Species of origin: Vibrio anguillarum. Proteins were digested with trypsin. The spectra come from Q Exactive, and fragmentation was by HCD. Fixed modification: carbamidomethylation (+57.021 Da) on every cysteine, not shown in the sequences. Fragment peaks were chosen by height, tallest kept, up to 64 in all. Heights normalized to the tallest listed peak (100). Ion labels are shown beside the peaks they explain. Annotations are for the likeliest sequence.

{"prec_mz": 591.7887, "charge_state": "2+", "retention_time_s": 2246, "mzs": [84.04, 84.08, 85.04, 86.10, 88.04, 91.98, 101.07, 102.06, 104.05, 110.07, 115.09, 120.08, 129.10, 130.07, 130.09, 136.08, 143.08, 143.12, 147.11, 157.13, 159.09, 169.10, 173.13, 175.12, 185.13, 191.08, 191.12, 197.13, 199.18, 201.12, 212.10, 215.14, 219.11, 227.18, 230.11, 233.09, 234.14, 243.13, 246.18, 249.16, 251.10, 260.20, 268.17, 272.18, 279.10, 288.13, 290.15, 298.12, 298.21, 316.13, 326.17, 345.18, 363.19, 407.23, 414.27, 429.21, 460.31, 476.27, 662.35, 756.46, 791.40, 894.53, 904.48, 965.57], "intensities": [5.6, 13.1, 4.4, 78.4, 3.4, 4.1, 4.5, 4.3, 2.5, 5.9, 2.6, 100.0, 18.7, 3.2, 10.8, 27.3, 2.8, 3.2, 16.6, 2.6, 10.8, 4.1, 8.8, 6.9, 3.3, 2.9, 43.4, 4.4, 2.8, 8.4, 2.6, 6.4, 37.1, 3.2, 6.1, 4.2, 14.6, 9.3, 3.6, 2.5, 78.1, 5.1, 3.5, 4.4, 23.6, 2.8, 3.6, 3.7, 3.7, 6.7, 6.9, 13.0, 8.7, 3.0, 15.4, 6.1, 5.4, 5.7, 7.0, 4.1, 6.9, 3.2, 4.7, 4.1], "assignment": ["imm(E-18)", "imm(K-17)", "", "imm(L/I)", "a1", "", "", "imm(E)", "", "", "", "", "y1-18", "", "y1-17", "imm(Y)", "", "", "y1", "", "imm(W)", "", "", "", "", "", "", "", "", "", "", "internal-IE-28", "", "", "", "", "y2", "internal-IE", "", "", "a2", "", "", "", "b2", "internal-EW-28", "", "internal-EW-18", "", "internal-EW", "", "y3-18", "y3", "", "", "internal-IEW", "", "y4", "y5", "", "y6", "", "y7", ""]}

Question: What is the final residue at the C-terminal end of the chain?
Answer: That is lysine (K).

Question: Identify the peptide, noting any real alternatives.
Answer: DYIEWIESK - confident, 99%
Probable co-eluting peptide: FAASTFVSILK, 2+, precursor 592.34. Ions: b2 219.11, y2 260.20, b3 290.15, y4 460.31, y8 894.53, y9 965.57